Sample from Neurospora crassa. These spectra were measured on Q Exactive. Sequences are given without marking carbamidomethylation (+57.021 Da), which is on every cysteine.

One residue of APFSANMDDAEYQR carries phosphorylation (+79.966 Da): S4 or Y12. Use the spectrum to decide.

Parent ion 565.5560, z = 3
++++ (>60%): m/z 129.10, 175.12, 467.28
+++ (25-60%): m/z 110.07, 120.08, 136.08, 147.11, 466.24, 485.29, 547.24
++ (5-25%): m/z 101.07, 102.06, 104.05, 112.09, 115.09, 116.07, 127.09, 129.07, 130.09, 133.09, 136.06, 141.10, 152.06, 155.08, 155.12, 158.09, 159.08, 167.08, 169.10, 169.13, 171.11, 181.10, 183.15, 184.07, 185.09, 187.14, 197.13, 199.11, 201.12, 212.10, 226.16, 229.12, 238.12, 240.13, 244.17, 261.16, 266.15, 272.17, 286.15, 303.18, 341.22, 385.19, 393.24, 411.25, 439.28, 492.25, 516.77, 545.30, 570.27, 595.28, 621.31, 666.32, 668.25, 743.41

S4, not Y12, is consistent with y3+ at 466.24, y4+ at 595.28 and y5+ at 666.32. It sits on S4: APFS[Phospho]ANMDDAEYQR.

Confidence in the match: very high
What each peak is:
mz,ion
101.07,immonium Q
102.06,immonium E
104.05,immonium M
112.09,immonium R-NH3
120.08,immonium F
136.08,immonium Y
141.10,a2+
158.09,y1-NH3+
169.10,b2+
175.12,y1+
286.15,y2-NH3+
303.18,y2+
385.19,b4-H3PO4+
466.24,y3+
570.27,b6-H3PO4+
595.28,y4+
666.32,y5+
668.25,b6+